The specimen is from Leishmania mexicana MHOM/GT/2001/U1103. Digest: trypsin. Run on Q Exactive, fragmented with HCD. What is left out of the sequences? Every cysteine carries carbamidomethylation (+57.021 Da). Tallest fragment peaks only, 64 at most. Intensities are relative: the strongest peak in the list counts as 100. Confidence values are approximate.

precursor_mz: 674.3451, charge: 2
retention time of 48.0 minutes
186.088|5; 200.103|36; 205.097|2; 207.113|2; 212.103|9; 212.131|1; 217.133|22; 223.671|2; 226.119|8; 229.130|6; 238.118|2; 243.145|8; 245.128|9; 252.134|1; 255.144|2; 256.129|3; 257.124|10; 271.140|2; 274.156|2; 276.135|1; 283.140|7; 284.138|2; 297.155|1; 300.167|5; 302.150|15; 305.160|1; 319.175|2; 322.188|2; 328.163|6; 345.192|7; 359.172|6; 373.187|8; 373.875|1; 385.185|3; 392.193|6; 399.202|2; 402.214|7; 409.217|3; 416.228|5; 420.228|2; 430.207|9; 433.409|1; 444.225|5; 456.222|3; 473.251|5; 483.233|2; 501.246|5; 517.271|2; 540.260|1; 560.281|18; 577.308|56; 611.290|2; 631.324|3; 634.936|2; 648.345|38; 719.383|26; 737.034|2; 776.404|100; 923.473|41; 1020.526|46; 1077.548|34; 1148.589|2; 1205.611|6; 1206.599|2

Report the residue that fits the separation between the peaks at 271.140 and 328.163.
Measured gap 57.023 versus residue mass 57.021: a match to glycine (G).

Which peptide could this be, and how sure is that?
AAGAGPFGAAPASFR
Match probability: 0.99

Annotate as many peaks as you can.
186.088 GAG internal, 200.103 b3, 205.097 FG internal, 217.133 PF-CO internal, 226.119 AGP internal, 238.118 PAS-H2O internal, 243.145 a4, 245.128 PF internal, 256.129 PAS internal, 257.124 AGAG internal, 271.140 b4, 276.135 FGA internal, 283.140 GAGP internal, 297.155 GAAP internal, 300.167 a5, 302.150 GPF internal, 305.160 y2-NH3, 322.188 y2, 328.163 b5, 359.172 GPFG internal, 373.187 AGPF internal, 392.193 y3-NH3, 409.217 y3, 444.225 PFGAA internal, 560.281 y5-NH3, 577.308 y5, 611.290 b8-H2O, 631.324 y6-NH3, 648.345 y6, 719.383 y7, 776.404 y8, 923.473 y9, 1020.526 y10, 1077.548 y11, 1148.589 y12, 1205.611 y13